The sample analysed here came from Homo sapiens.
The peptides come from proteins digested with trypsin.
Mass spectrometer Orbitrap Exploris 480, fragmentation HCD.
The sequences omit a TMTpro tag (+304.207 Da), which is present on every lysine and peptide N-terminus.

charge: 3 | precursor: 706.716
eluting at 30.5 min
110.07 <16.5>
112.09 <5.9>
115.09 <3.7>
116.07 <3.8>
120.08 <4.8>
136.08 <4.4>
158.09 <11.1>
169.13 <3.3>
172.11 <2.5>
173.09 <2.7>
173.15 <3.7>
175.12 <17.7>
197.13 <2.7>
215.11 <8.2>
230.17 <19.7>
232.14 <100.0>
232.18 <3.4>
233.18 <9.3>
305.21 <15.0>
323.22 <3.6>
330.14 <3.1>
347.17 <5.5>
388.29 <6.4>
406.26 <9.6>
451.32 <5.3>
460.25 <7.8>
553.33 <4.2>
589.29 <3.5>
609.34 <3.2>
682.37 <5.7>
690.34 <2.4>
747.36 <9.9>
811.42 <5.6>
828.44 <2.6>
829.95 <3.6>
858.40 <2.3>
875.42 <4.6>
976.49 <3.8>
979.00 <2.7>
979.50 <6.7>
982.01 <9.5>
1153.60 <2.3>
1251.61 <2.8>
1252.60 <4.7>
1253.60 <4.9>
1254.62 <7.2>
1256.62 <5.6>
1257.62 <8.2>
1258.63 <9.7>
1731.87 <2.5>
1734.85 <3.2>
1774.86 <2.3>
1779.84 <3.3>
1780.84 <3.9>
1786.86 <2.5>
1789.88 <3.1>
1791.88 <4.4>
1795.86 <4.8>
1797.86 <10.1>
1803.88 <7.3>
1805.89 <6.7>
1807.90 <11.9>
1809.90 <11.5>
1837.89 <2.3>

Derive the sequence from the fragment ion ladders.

The 3+ precursor at m/z 706.716 corresponds to a neutral mass of 2117.126 Da.

y ions in order from the C-terminus, measured from water plus a proton (19.018):
y1 175.12: +156.10 = R
y2 232.14: +57.02 = G
y3 347.17: +115.03 = D
y4 460.25: +113.08 = L/I
y5 589.29: +129.04 = E
y6 690.34: +101.05 = T
y7 747.36: +57.02 = G
y8 875.42: +128.06 = Q
MH+ minus the last y ion: 1242.71 = unidentified residues

b ladder, starting at 1.007 for a proton, read from the N-terminus:
b1 406.26: +405.25 = T with the terminal +304.21
b2 553.33: +147.07 = F
b3 682.37: +129.04 = E
b4 811.42: +129.05 = E

From b 811.42, y 875.42 and the neutral mass: 432.30 = K(+304.21)

The peptide matched here is TFEEKQGTEIDGR; its mass is calculated as 2117.125 Da. Telling L from I takes more than these masses.

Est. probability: 0.99
Annotated peaks: y2+ = 232.14, y1+ = 175.12, cleaved tag = 305.21, y1-NH3+ = 158.09, y7+ = 747.36, b1+ = 406.26, y2-NH3+ = 215.11, y4+ = 460.25, Imm-R-NH3 = 112.09, b3+ = 682.37, b4+ = 811.42, y3+ = 347.17, Imm-F = 120.08, y8+ = 875.42, b2+ = 553.33, b9++ = 829.95, y5+ = 589.29, y3-NH3+ = 330.14, y6+ = 690.34, y8-NH3+ = 858.40